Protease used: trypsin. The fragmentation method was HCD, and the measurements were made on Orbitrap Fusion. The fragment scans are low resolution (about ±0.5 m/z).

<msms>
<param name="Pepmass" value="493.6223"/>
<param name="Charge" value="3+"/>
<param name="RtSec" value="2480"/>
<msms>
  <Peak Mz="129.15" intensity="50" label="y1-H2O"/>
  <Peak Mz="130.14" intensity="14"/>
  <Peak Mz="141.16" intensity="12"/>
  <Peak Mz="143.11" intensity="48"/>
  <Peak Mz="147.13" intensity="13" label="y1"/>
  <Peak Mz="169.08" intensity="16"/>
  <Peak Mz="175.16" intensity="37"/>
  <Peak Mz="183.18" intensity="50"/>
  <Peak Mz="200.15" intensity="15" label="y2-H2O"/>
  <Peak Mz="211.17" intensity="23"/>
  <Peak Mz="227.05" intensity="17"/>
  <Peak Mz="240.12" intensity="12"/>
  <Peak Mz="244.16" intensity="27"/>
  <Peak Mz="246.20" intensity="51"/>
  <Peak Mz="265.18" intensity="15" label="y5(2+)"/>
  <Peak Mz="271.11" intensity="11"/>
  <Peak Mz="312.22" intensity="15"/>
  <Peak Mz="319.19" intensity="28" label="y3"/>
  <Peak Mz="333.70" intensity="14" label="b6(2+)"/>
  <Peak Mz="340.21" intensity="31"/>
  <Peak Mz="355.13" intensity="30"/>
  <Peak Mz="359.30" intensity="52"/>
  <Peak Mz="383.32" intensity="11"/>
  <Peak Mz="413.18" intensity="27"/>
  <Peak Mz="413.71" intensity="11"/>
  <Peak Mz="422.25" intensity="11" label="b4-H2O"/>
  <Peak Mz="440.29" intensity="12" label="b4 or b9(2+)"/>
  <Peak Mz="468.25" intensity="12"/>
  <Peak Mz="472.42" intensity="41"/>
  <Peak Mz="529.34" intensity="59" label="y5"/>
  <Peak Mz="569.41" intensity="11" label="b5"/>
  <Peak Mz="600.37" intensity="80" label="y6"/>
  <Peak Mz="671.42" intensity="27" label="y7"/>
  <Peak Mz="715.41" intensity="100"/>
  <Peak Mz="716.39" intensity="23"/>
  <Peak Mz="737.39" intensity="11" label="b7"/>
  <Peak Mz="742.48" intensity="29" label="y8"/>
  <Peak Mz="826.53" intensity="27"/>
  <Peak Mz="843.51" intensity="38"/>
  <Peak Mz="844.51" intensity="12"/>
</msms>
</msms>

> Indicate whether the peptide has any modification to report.
No.

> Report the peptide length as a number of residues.
15 residues.

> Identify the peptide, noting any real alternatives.
TKPIEPAAAAPITAK
Confidence in the match: 0.99

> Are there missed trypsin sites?
No missed sites.

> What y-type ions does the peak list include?
y1, y3, y5, y6, y7 and y8.

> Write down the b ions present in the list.
b5, b6 and b7.